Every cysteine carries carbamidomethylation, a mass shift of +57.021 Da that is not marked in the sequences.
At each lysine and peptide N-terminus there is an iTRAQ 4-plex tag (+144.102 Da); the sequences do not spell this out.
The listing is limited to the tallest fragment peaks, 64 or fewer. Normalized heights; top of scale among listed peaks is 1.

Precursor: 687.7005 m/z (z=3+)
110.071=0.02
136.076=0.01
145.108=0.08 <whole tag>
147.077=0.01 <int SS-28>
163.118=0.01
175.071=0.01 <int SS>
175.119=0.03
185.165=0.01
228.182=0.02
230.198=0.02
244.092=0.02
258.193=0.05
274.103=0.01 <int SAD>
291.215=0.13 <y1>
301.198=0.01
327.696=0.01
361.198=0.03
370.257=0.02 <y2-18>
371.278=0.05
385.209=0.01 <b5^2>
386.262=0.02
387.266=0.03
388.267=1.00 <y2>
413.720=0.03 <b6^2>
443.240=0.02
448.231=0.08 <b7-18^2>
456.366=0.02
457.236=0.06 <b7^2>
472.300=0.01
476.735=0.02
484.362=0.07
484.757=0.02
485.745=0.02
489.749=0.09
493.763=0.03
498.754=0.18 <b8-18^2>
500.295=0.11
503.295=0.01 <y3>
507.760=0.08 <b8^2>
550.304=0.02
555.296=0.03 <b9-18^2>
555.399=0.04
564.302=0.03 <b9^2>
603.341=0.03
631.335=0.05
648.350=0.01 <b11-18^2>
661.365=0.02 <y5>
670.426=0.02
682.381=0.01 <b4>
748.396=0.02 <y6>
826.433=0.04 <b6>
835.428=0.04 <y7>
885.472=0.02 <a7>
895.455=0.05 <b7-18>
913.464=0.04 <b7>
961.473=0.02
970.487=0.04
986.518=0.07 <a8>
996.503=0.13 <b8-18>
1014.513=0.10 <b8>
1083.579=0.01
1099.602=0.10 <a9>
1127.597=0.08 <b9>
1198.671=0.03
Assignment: RFSFSGSTLVSSSADPK
Estimated confidence: very strong
Theoretical neutral mass: 2060.0782 Da | Explained intensity: 71% | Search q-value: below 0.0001 | Protein: Neutral alpha-glucosidase AB (Ganab, Q8BHN3)

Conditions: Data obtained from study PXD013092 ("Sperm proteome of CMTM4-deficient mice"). The biological material was derived from Mus musculus. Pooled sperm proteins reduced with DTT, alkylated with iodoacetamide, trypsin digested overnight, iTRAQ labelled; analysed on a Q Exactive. The sample: material: sperm; itraq mix: Cmtm4 knockout and wild type. Cleaved with trypsin. Source instrument: Q Exactive.